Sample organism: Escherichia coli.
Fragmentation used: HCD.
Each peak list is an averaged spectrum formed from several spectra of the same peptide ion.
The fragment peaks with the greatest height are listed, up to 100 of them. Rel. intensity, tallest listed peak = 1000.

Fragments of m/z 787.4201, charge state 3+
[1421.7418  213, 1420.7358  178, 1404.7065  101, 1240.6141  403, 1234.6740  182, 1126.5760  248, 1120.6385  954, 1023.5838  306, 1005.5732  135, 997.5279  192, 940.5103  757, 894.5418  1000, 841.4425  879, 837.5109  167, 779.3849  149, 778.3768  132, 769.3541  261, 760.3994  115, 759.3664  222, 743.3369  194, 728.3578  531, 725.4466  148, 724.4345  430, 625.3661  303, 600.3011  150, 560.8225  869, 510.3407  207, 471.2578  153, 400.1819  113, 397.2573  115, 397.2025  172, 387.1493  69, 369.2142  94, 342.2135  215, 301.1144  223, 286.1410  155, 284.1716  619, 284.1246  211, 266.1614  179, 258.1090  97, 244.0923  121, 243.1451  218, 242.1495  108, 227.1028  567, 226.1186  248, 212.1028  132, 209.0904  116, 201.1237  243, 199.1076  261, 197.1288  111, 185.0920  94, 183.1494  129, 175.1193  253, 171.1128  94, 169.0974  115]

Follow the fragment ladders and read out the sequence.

The precursor's neutral mass is 2359.238 Da, given m/z 787.4201 and charge 3+.

y series, read from the C-terminus, starting from water plus a proton (19.018):
y2 284.1716: +265.1538 = a gap that could be H + K
y3 397.2573: +113.0857 = L/I
y4 510.3407: +113.0834 = L/I
y5 625.3661: +115.0254 = D
y6 724.4345: +99.0684 = V
y7 837.5109: +113.0764 = L/I
y8 894.5418: +57.0309 = G
y9 1023.5838: +129.0420 = E
y10 1120.6385: +97.0547 = P
y11 1234.6740: +114.0355 = N
y(n) 1420.7358: +186.0618 = a gap that could be W, or A + D, or E + G
Beyond the last y ion, up to the whole peptide (MH+): 939.51 = an unassigned stretch

Stepping through the b ions from the N-terminus, beginning from a proton (1.007):
b2 243.1451: +242.1378 = a gap that could be E + L/I, or K + N
b3 342.2135: +99.0684 = V
b4 471.2578: +129.0443 = E
b5 600.3011: +129.0433 = E
b6 728.3578: +128.0567 = Q
b7 841.4425: +113.0847 = L/I
b8 940.5103: +99.0678 = V
b9 997.5279: +57.0176 = G
b10 1126.5760: +129.0481 = E
b11 1240.6141: +114.0381 = N

That gives <gap 242.1378>VEEQLVGENPEGLVDLL<gap 265.1538>; these steps do not settle the rest. Each L may be isoleucine.

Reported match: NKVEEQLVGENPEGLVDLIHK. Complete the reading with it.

- NK: calculated 242.138, observed 242.1378
- HK: calculated 265.154, observed 265.1538
Whole peptide: calculated 2359.238 Da, measured 2359.238.

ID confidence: 0.99
Peaks accounted for: 894.5418 is y8, 1120.6385 is y10, 841.4425 is b7, 560.8225 is y10^2+, 940.5103 is b8, 284.1716 is y2, 227.1028 is internal PE, 728.3578 is b6, 724.4345 is y6, 1240.6141 is b11, 1023.5838 is y9, 625.3661 is y5, 199.1076 is internal PE-CO, 226.1186 is b2-NH3, 1126.5760 is b10, 301.1144 is internal GEN, 243.1451 is b2, 342.2135 is b3, 1421.7418 is y13 13C, 284.1246 is internal PEG, 510.3407 is y4, 997.5279 is b9, 1234.6740 is y11, 266.1614 is y2-H2O, 1420.7358 is y13, 397.2025 is internal PEGL, 837.5109 is y7, 286.1410 is internal VGE, 471.2578 is b4, 600.3011 is b5, 725.4466 is y6 13C, 1005.5732 is y9-H2O, 212.1028 is internal NP, 244.0923 is internal EN, 209.0904 is internal PE-H2O, 397.2573 is y3, 400.1819 is internal VGEN, 242.1495 is internal QL, 258.1090 is internal EQ, 171.1128 is internal GL, 387.1493 is internal EEQ